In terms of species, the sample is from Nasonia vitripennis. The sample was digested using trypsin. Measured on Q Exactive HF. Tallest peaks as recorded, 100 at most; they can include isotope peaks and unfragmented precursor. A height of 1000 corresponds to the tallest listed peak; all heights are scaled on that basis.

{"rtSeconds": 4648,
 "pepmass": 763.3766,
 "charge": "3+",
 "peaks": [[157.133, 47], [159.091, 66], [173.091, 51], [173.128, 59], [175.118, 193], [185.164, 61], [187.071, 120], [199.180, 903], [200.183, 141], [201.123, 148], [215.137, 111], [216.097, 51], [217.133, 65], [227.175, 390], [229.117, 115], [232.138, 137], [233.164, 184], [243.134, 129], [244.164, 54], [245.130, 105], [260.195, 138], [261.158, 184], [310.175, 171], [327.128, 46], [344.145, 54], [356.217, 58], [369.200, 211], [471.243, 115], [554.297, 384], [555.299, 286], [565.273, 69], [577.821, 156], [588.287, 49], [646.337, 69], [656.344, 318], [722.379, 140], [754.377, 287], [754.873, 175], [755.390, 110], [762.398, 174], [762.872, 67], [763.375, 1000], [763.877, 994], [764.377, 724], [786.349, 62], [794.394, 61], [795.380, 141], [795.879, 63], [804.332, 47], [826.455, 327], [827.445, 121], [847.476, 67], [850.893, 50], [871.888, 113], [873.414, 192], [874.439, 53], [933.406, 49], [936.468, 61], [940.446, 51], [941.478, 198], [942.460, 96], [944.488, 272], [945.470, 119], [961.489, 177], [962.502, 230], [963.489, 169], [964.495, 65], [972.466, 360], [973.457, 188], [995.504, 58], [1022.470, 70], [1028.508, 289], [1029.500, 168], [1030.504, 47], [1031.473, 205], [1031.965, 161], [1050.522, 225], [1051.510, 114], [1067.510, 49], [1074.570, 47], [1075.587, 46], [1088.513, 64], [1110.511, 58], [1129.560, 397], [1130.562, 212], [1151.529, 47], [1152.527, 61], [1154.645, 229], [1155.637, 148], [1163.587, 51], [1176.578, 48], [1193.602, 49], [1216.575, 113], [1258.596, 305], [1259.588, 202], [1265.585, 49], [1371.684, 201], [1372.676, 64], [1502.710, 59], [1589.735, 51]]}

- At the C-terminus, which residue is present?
  R, arginine.

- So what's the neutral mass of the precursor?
  2287.108 Da, obtained as 3 × (m/z − 1.00728).

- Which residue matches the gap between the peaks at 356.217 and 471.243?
  Observed difference: 115.026. Matching residue: aspartate (D). Residue mass: 115.027.

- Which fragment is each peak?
  763.375: precursor³⁺; 199.180: a2; 1129.560: y11; 227.175: b2; 826.455: y8; 656.344: y6; 1258.596: y12; 1028.508: y10; 1130.562: y11 13C; 369.200: y3; 1031.473: y19²⁺; 1259.588: y12 13C; 1371.684: y13; 941.478: y9; 175.118: y1; 1031.965: y19²⁺ 13C; 200.183: a2 13C; 795.380: y15²⁺; 232.138: y2; 471.243: b4; 1022.470: y19-H2O²⁺; 565.273: y11²⁺; 1372.676: y13 13C; 795.879: y15²⁺ 13C; 1502.710: y14; 356.217: b3; 344.145: EDV internal; 1589.735: y15; 850.893: y16-H2O²⁺

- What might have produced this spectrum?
  IIEDVESMLETSDGITSVHGR
Estimated probability: 99%
Lower-ranked matches: none in contention

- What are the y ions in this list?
  y1, y2, y3, y6, y8, y9, y10, y11, y12, y13, y14, y15 and y19.

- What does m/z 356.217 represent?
  m/z 356.217 is b3: the first 3 residues (IIE), charge 1+.

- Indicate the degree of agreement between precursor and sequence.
  By calculation the m/z is 763.3740, which means an error of +3.4 ppm.

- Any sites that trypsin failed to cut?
  None were missed.